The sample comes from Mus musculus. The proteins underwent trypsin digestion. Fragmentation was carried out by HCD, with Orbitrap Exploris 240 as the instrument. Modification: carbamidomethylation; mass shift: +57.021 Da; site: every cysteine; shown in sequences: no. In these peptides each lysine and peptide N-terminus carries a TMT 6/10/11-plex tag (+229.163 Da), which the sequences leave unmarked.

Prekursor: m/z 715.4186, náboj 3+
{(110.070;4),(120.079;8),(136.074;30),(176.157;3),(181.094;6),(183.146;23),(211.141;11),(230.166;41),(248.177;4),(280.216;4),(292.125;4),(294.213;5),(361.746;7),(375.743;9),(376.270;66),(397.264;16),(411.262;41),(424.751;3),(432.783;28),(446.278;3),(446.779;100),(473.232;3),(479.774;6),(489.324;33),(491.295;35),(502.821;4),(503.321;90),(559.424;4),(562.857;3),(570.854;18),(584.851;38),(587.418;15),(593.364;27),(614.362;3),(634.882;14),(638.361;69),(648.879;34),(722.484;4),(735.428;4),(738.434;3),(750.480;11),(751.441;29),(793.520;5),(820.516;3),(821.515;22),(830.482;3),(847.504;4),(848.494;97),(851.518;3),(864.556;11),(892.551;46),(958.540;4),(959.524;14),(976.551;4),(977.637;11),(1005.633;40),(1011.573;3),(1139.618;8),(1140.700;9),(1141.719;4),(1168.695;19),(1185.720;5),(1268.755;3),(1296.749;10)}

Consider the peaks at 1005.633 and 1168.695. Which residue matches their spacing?
Here the gap is 163.062, a match for tyrosine (Y) with its residue mass of 163.063.

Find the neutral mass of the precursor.
2143.234 Da; that is (m/z − 1.00728) times 3.

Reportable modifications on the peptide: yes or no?
Nope.

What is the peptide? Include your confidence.
* KYAALYQPLFDK - 99%

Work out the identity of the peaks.
120.079 imm(F)
136.074 imm(Y)
183.146 int(PL-CO)
211.141 int(PL)
230.166 intact tag
292.125 int(YQ)
294.213 b1^2+
375.743 b2^2+
376.270 y1
411.262 b3^2+
424.751 y5^2+
446.779 b4^2+
473.232 int(PLFD)
479.774 y6-H2O^2+
491.295 y2
503.321 b5^2+
559.424 a1
584.851 b6^2+
587.418 b1
638.361 y3
648.879 b7^2+
722.484 a2
750.480 b2
751.441 y4
793.520 a3
821.515 b3
830.482 y5-H2O
848.494 y5
864.556 a4
892.551 b4
958.540 y6-H2O
959.524 y6-NH3
976.551 y6
977.637 a5
1005.633 b5
1139.618 y7
1140.700 a6
1168.695 b6
1268.755 a7
1296.749 b7